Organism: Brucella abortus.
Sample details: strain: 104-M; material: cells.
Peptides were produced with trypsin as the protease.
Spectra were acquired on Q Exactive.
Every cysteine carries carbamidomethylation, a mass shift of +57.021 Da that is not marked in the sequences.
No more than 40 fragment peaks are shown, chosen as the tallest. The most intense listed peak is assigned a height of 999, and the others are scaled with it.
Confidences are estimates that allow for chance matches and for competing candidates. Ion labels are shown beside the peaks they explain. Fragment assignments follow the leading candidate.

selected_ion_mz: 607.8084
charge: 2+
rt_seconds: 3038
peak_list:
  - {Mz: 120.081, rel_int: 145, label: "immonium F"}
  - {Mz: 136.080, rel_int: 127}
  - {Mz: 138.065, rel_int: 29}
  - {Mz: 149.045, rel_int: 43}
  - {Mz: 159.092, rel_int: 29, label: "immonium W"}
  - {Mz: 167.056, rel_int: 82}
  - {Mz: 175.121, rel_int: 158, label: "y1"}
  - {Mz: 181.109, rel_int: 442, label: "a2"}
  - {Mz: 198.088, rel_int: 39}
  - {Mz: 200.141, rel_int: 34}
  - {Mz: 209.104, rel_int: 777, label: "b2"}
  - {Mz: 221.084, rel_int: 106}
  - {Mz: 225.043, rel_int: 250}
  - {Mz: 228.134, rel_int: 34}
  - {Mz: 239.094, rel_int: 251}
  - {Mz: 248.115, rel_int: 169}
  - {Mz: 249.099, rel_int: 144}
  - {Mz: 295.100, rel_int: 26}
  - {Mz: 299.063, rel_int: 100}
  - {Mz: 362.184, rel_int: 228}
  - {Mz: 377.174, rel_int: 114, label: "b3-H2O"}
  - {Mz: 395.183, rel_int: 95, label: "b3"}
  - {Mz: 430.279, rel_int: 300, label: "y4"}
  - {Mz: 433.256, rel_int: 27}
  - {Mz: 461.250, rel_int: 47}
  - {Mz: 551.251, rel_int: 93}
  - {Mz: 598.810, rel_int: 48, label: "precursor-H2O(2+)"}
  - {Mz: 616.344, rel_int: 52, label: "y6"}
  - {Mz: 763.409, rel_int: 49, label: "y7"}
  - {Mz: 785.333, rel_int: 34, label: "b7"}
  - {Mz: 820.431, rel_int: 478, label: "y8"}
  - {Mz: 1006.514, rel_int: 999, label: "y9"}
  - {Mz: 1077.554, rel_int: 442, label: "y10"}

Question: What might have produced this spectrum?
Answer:
1. HAWGFADLAAR, confident

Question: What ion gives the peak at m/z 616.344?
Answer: Ion: y6. m/z: 616.344. Corresponds to the last 6 residues (ADLAAR), charge 1+.